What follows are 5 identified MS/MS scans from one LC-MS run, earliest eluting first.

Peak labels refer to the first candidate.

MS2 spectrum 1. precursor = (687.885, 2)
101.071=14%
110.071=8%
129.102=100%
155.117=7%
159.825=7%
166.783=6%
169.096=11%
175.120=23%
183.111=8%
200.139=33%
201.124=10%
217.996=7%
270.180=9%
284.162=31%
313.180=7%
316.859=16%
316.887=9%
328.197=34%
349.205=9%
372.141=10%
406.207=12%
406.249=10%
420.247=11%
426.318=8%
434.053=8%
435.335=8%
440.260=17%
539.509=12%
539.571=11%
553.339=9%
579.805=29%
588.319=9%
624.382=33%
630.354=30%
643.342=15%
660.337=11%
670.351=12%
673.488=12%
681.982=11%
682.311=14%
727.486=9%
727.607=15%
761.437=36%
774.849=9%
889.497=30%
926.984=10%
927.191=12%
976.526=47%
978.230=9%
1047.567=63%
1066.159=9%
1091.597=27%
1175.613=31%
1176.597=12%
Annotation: imm(Q) at 101.07 | imm(H) at 110.07 | y2-H2O at 169.10 | b2-NH3 at 183.11 | b2 at 200.14 | y3 at 284.16 | b3 at 328.20 | y4 at 440.26 | y5 at 553.34 | y11-NH3²⁺ at 579.81 | y11²⁺ at 588.32 | y6 at 624.38 | b12²⁺ at 630.35 | y7 at 761.44 | y8 at 889.50 | y9 at 976.53 | y10 at 1047.57 | b10 at 1091.60 | y11 at 1175.61
First choice: AKQASQHALRPAP [high]
Molecular formula: C59H99N21O17
Backbone bonds with an ion: 10 of 12
Observed mass: 1373.755 Da

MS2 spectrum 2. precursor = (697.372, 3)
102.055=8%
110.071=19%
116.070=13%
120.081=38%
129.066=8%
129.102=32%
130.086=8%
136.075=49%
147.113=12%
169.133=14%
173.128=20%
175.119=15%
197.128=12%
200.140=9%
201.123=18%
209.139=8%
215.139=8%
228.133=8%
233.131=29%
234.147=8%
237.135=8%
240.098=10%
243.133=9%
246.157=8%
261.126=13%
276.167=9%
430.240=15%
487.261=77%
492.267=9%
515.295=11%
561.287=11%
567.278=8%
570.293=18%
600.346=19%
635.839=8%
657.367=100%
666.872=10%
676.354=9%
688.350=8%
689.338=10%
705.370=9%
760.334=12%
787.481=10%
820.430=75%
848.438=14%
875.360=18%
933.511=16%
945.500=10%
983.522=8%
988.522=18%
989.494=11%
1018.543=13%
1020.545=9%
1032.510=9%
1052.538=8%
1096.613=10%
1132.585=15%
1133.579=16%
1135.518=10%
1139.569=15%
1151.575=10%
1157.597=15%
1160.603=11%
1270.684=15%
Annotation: y1 at 116.07 | internal GA at 129.07 | imm(Y) at 136.08 | a2 at 173.13 | b2 at 201.12 | internal GGL at 228.13 | y4 at 430.24 | y5 at 487.26 | b11²⁺ at 492.27 | b5 at 515.30 | b13-H2O²⁺ at 570.29 | y6 at 600.35 | b14²⁺ at 635.84 | y7 at 657.37 | y8 at 820.43 | y9 at 933.51 | y20²⁺ at 945.50 | b11 at 983.52 | y10 at 1020.55 | b12-H2O at 1052.54 | b13-H2O at 1139.57 | b13 at 1157.60 | b14 at 1270.68
First choice: LSSARPGGLGSSSLYGLGASRP [high]
Molecular formula: C89H148N28O30
Backbone bonds with an ion: 11 of 21
Observed mass: 2089.094 Da

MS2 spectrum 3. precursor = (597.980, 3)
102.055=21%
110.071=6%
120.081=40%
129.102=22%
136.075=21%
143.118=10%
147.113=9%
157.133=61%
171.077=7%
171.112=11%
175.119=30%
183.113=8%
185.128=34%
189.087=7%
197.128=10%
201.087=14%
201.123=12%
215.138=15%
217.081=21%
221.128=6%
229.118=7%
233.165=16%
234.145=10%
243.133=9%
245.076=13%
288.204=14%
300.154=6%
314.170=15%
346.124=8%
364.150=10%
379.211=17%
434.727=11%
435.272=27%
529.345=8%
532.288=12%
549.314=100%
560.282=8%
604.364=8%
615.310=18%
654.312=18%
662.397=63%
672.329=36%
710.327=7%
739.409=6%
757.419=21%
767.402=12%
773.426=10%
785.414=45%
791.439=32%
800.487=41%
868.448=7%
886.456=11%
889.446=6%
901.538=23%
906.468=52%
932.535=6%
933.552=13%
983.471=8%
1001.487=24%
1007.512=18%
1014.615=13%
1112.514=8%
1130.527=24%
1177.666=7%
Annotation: a1 at 102.06 | imm(F) at 120.08 | internal GL-CO at 143.12 | internal GL at 171.11 | y1 at 175.12 | a2 at 189.09 | internal LT-H2O at 197.13 | internal LT at 215.14 | b2 at 217.08 | internal LE at 243.13 | internal DE at 245.08 | y2 at 288.20 | internal LEG at 300.15 | internal TDE at 346.12 | b8-H2O²⁺ at 434.73 | y3 at 435.27 | y4-NH3 at 532.29 | y4 at 549.31 | b5 at 615.31 | y5 at 662.40 | b6 at 672.33 | a7 at 757.42 | b7-H2O at 767.40 | y6-H2O at 773.43 | b7 at 785.41 | y6 at 791.44 | b8-H2O at 868.45 | b8 at 886.46 | y7-NH3 at 889.45 | y7 at 906.47 | b9-H2O at 983.47 | b9 at 1001.49 | y8 at 1007.51 | b10-H2O at 1112.51 | b10 at 1130.53
First choice: ESRLEGLTDEINFLR [high]
Molecular formula: C77H126N22O27
Backbone bonds with an ion: 11 of 14
Observed mass: 1790.918 Da

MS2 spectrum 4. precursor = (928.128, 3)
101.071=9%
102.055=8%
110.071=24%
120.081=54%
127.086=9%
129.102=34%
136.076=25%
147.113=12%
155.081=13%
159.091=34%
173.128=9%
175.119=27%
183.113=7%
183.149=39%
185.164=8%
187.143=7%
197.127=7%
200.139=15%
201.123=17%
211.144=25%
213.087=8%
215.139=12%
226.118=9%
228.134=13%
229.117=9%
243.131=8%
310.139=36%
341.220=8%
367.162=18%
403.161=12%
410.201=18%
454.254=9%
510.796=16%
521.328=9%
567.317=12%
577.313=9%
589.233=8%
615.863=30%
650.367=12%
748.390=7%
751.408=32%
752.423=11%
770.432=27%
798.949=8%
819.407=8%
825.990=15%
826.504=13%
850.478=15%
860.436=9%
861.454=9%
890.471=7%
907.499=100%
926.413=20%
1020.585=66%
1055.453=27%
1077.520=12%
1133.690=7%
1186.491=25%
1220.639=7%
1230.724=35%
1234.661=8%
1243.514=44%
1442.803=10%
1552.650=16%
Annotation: a1 at 102.06 | imm(H) at 110.07 | imm(F) at 120.08 | internal GP-CO at 127.09 | internal GP at 155.08 | imm(W) at 159.09 | internal VT-CO at 173.13 | y1 at 175.12 | internal VT-H2O at 183.11 | internal PI-CO at 183.15 | internal VT at 201.12 | internal PI at 211.14 | internal PD at 213.09 | internal VE at 229.12 | internal PPD at 310.14 | internal GPPD at 367.16 | b3 at 403.16 | y8²⁺ at 454.25 | y9²⁺ at 510.80 | y4 at 521.33 | b4 at 589.23 | y11²⁺ at 615.86 | y5 at 650.37 | y6 at 751.41 | y14²⁺ at 770.43 | y15²⁺ at 798.95 | y7 at 850.48 | y8-NH3 at 890.47 | y8 at 907.50 | b7 at 926.41 | y9 at 1020.59 | b8 at 1055.45 | b9 at 1186.49 | y11 at 1230.72 | b10 at 1243.51 | y13 at 1442.80 | b13 at 1552.65
First choice: [Acetyl]-SSWWTHVEMGPPDPILGVTEAFKR [high]
Molecular formula: C128H188N32O36S
Backbone bonds with an ion: 15 of 23
Observed mass: 2781.362 Da

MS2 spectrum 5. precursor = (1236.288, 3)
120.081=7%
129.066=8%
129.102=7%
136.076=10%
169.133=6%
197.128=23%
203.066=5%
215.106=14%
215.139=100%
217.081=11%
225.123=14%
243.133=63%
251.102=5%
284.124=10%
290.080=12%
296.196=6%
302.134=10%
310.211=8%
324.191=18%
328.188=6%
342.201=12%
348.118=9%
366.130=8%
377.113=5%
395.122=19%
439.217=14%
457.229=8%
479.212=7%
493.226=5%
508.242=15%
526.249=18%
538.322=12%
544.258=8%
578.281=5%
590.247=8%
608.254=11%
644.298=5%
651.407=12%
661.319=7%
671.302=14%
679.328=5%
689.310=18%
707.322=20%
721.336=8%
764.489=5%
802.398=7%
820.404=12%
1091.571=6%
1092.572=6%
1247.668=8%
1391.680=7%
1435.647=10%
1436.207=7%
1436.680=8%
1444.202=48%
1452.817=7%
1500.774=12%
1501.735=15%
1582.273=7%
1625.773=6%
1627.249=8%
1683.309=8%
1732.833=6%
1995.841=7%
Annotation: imm(Y) at 136.08 | internal PV-CO at 169.13 | internal PV at 197.13 | internal DS at 203.07 | a2 at 215.14 | y2-H2O at 217.08 | b2-H2O at 225.12 | b2 at 243.13 | internal SY at 251.10 | internal PGE at 284.12 | internal C[Carbamidomethyl]E at 290.08 | internal VDS at 302.13 | internal LPV at 310.21 | b3-H2O at 324.19 | b3 at 342.20 | internal EMS at 348.12 | internal DSY at 366.13 | y3-H2O at 377.11 | y3 at 395.12 | b4-H2O at 439.22 | b4 at 457.23 | internal DSYL at 479.21 | b5-H2O at 526.25 | internal PVILD at 538.32 | b5 at 544.26 | internal PVILDI at 651.41 | a6 at 679.33 | b6-H2O at 689.31 | b6 at 707.32 | b7-H2O at 802.40 | b7 at 820.40 | y26²⁺ at 1444.20 | b13-H2O at 1452.82 | y27²⁺ at 1500.77 | y28²⁺ at 1582.27 | y30²⁺ at 1683.31 | y31²⁺ at 1732.83 | y18 at 1995.84
First choice: EIVDSYLPVILDIIKGEMSRPGEVC[Carbamidomethyl]SALNLC[Carbamidomethyl]ES [fairly high]
Molecular formula: C160H264N40O54S3
Backbone bonds with an ion: 8 of 32
Observed mass: 3705.842 Da

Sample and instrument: Source organism: Homo sapiens. Sample conditions: material: cell line; strain: OVCA433. For these spectra the fragmentation method was HCD.